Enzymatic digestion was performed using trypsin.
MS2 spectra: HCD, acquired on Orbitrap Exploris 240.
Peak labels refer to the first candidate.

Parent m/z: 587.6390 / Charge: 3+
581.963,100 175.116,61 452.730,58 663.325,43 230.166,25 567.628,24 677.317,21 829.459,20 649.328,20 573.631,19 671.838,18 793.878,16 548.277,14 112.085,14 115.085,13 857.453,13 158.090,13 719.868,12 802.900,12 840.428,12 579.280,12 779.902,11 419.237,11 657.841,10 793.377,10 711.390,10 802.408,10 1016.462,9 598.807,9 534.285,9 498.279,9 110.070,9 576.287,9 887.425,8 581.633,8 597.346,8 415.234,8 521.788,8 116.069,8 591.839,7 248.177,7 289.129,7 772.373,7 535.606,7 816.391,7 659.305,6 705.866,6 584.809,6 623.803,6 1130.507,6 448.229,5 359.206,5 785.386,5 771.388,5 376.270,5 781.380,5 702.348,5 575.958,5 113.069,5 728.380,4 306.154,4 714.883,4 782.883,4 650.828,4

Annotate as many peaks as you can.
175.116: y1 +R | 306.154: y2 +M | 419.237: y3 +L | 548.277: y4 +E | 677.317: y5 +E | 452.730: y7++ +AR | 623.803: y10++ +VNE | 359.206: b1 +[+229.1629]-E | 857.453: b5 | 671.838: b9++ | 728.380: b10++ +L | 158.090: y1-NH3 | 289.129: y2-NH3 | 659.305: y5-H2O | 816.391: y6-NH3 | 887.425: y7-NH3 | 1016.462: y8-NH3 | 1130.507: y9-NH3 | 498.279: b2-NH3 | 597.346: b3-NH3 | 711.390: b4-NH3 | 840.428: b5-NH3 | 534.285: b7-NH3++ | 598.807: b8-NH3++ | 663.325: b9-NH3++ | 719.868: b10-NH3++ | 785.386: b11-NH3++ | 829.459: a5 | 581.633: p-H2O+++ | 581.963: p-NH3+++ | 112.085: R-NH3 immonium | 230.166: cleaved tag

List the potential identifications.
[+229.1629]-ERVNEAREELMR
Confidence in the match: 99%
Could also be: n/a

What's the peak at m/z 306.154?
At m/z 306.154: y2, corresponding to the last 2 residues (MR), charge 1+.

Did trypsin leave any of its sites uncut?
Number missed: 2, directly after R2 and R7.